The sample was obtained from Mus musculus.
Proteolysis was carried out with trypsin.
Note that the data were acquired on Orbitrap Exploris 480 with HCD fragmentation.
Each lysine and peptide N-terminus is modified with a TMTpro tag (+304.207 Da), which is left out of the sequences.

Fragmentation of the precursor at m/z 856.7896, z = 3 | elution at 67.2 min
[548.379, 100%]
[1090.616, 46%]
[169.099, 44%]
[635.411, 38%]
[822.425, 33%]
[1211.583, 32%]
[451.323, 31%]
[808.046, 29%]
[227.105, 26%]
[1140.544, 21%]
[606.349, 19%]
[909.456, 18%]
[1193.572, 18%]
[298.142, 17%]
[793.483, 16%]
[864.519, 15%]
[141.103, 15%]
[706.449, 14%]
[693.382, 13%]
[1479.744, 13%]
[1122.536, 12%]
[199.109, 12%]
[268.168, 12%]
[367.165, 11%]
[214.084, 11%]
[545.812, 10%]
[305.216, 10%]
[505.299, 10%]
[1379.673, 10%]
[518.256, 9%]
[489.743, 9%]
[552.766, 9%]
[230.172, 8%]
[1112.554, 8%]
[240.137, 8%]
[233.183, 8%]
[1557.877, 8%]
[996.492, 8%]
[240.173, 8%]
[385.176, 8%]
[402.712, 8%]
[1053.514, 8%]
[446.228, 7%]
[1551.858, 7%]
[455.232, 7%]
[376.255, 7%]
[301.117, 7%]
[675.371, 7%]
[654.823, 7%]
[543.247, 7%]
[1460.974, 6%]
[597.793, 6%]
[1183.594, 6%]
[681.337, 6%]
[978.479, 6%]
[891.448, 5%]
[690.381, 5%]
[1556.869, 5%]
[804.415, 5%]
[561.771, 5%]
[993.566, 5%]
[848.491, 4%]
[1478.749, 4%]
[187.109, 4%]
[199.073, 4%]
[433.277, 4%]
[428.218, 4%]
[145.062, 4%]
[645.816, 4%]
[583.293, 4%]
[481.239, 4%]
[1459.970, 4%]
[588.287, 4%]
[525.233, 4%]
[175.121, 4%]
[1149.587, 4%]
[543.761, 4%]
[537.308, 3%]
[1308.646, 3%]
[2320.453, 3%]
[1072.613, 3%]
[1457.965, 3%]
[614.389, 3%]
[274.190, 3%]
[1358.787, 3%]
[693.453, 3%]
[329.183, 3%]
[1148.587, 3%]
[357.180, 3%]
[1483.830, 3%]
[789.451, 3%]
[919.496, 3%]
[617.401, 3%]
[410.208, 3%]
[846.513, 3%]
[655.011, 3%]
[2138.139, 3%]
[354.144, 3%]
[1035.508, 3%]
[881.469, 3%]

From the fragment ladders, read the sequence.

Neutral mass 2567.347 Da (precursor m/z 856.7896, 3+).

y series from the C-terminal end, starting value H2O + H+ (19.018):
y1 451.323: +432.305 = K(+304.21)
y2 548.379: +97.056 = P
y3 635.411: +87.032 = S
y4 706.449: +71.038 = A
y5 793.483: +87.034 = S
y6 864.519: +71.036 = A
y7 993.566: +129.047 = E
y8 1090.616: +97.050 = P
Subtract the last y ion from the whole peptide (MH+): 1477.74 = a gap, not read here

b series, read from the N-terminus, starting from a proton (1.007):
b1 376.255: +375.248 = A with the terminal +304.21
b2 505.299: +129.044 = E
b3 606.349: +101.050 = T
b4 693.382: +87.033 = S
b5 822.425: +129.043 = E
b6 909.456: +87.031 = S
b7 996.492: +87.036 = S
b8 1053.514: +57.022 = G
b9 1140.544: +87.030 = S
b10 1211.583: +71.039 = A
b11 1308.646: +97.063 = P
b12 1379.673: +71.027 = A
b13 1478.749: +99.076 = V

The sequence assigned to this spectrum is AETSESSGSAPAVPEASASPK, and its computed mass is 2567.321 Da.

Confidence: 0.99
Peak labels: 451.323 is y1; 548.379 is y2; 635.411 is y3; 706.449 is y4; 793.483 is y5; 864.519 is y6; 993.566 is y7; 1090.616 is y8; 545.812 is y8++; 655.011 is y18+++; 376.255 is b1; 505.299 is b2; 606.349 is b3; 693.382 is b4; 822.425 is b5; 909.456 is b6; 996.492 is b7; 1053.514 is b8; 1140.544 is b9; 1211.583 is b10; 1308.646 is b11; 1379.673 is b12; 1478.749 is b13; 617.401 is y3-H2O; 846.513 is y6-H2O; 1072.613 is y8-H2O; 675.371 is b4-H2O; 804.415 is b5-H2O; 891.448 is b6-H2O; 978.479 is b7-H2O; 1035.508 is b8-H2O; 1122.536 is b9-H2O; 1193.572 is b10-H2O; 1112.554 is a9; 1183.594 is a10; 141.103 is internal AP-CO; 145.062 is internal SG; 169.099 is internal AP; 199.109 is internal PE-CO; 227.105 is internal PE; 240.137 is internal APA; 268.168 is internal PAV; 298.142 is internal PEA; 385.176 is internal PEAS; 543.247 is internal PEASAS; 305.216 is cleaved tag
Likely interfering peptide: QQEVETELK/2 at m/z 856.50, with 690.381 is b3; 693.453 is y3; 789.451 is b4; 1148.587 is b7